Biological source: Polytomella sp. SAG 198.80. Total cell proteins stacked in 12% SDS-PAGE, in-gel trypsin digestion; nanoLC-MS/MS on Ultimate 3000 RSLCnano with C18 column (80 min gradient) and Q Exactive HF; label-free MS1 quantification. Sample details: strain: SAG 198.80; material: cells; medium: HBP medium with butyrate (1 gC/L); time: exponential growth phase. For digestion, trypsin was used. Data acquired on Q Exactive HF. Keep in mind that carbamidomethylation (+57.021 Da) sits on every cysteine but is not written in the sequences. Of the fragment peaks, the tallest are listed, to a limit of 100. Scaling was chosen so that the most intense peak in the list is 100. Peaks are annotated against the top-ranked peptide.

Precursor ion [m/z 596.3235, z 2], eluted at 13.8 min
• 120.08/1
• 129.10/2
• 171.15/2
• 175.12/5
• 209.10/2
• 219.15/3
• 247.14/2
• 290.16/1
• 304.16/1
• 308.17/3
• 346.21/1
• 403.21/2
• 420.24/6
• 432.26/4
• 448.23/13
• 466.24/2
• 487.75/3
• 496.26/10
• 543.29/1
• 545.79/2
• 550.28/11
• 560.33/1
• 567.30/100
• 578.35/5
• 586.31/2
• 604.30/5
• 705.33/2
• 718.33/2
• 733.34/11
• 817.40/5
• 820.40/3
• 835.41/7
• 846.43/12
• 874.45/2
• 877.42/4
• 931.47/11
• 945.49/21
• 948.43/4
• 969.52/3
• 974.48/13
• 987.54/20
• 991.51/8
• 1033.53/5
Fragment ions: imm F at 120.08, y1-H2O at 129.10, a2 at 219.15, b2 at 247.14, b3 at 346.21, y3 at 432.26, y5 at 604.30, y6 at 733.34, y7 at 846.43, y8 at 945.49
Call: FVVIEGDERK
Chance of being right: 0.99
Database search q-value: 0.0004
Order taken from the database: F1-V2, G6-D7, E8-K10